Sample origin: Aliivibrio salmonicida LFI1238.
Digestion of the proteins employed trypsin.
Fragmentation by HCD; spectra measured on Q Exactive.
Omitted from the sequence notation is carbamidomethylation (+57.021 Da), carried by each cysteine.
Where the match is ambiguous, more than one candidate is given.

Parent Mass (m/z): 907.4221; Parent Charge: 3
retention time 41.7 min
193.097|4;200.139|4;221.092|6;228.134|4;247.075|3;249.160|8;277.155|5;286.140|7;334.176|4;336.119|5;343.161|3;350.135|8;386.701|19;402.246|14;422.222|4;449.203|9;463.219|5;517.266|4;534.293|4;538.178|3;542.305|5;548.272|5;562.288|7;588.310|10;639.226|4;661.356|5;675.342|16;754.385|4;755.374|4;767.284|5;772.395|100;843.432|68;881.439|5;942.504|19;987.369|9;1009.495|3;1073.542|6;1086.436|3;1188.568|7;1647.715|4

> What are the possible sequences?
IYGEVVGYGATSDGYDMVAPSGEGAVR
Estimated probability: 99%

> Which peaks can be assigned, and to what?
m/z 193.097: int. YG-CO
m/z 221.092: int. YG
m/z 228.134: int. GAV
m/z 247.075: int. DM
m/z 249.160: a2
m/z 277.155: b2
m/z 286.140: int. GEV
m/z 334.176: b3
m/z 336.119: int. DGY
m/z 350.135: int. YGE
m/z 386.701: y8++
m/z 402.246: y4
m/z 422.222: y9++
m/z 449.203: int. YGEV
m/z 463.219: b4
m/z 534.293: a5
m/z 562.288: b5
m/z 588.310: y6
m/z 661.356: b6
m/z 675.342: y7
m/z 754.385: y8-H2O
m/z 755.374: y8-NH3
m/z 772.395: y8
m/z 843.432: y9
m/z 881.439: b8
m/z 942.504: y10
m/z 1009.495: b10
m/z 1073.542: y11
m/z 1188.568: y12
m/z 1647.715: b16

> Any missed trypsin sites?
The peptide contains none.

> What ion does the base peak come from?
Assignment for m/z 772.395: y8, i.e. the last 8 residues (PSGEGAVR), charge 1+.

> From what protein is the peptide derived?
3-oxoacyl-[acyl-carrier-protein] synthase 1 (fabB, B6EIW2), residues 251 to 277.